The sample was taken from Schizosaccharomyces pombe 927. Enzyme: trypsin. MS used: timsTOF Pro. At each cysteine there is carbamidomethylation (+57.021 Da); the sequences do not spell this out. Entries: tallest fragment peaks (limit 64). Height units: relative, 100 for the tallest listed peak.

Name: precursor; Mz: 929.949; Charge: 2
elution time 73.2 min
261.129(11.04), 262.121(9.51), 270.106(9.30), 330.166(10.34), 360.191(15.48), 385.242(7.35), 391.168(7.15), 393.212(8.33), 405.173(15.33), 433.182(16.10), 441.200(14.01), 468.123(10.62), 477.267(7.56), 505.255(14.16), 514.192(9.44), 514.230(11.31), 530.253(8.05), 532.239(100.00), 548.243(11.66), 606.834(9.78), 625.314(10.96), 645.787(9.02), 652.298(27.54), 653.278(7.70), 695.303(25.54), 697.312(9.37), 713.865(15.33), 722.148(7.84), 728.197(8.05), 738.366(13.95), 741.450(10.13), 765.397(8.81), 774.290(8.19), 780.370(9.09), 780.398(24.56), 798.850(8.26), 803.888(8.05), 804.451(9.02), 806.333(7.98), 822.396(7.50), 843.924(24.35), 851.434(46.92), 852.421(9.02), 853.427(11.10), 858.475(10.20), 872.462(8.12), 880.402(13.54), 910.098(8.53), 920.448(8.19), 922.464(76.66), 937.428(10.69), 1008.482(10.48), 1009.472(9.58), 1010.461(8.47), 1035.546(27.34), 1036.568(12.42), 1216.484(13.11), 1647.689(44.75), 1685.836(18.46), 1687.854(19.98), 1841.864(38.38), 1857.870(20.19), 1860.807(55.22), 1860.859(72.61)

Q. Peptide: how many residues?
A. 17 residues long.

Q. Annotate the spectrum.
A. 393.212 -> y3; 780.398 -> y7; 851.434 -> y8; 922.464 -> y9; 1035.546 -> y10; 713.865 -> y13^2+; 843.924 -> y15^2+; 270.106 -> b3; 532.239 -> b5; 695.303 -> b6; 937.428 -> b8; 514.230 -> b5-H2O; 806.333 -> b7-H2O; 360.191 -> internal-PYV; 652.298 -> internal-PYVYE

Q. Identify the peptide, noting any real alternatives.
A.
1. GDPYVYEIAATSQAVM[Oxidation]K | 99%

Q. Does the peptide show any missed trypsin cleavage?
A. No, none.